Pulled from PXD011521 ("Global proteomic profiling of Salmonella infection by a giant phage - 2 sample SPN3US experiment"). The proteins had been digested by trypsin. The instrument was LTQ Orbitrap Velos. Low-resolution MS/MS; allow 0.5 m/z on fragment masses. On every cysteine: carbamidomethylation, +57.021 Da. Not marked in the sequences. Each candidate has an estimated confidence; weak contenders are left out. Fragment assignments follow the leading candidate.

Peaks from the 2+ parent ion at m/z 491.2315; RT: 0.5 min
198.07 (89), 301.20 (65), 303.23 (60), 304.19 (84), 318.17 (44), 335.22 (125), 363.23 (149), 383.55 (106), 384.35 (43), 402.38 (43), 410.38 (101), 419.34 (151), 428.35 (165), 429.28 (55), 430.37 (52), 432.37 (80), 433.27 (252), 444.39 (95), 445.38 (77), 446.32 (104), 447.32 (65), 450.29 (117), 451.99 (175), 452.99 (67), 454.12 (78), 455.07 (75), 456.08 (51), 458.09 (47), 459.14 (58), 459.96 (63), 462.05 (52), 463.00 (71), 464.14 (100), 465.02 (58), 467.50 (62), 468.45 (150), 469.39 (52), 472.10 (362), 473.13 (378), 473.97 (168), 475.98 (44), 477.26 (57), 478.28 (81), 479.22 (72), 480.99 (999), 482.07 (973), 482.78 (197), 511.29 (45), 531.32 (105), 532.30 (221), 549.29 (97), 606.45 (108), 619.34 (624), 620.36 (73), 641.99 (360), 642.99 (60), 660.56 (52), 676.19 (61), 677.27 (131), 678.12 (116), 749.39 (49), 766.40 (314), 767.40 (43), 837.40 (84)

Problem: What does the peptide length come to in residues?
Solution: Peptide length = 9 residues.

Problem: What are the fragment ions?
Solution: [(304.19, "y(2)"), (433.27, "y(3)"), (532.30, "y(4)"), (619.34, "y(5)"), (766.40, "y(6)"), (837.40, "y(7)"), (419.34, "y(7)²⁺"), (363.23, "b(4)"), (450.29, "b(5)"), (549.29, "b(6)"), (749.39, "y(6)-NH3"), (198.07, "b(3)-H2O"), (531.32, "b(6)-H2O"), (335.22, "a(4)"), (620.36, "y(5) M+1"), (767.40, "y(6) M+1")]

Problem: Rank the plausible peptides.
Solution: GSAFSVEER
Confidence: confident
Alternatives: n/a

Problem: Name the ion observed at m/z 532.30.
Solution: At m/z 532.30 the ion is y(4), which denotes the last 4 residues (VEER), charge 1+.

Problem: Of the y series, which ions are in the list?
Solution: y2, y3, y4, y5, y6 and y7.

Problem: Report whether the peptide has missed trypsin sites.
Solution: None were missed.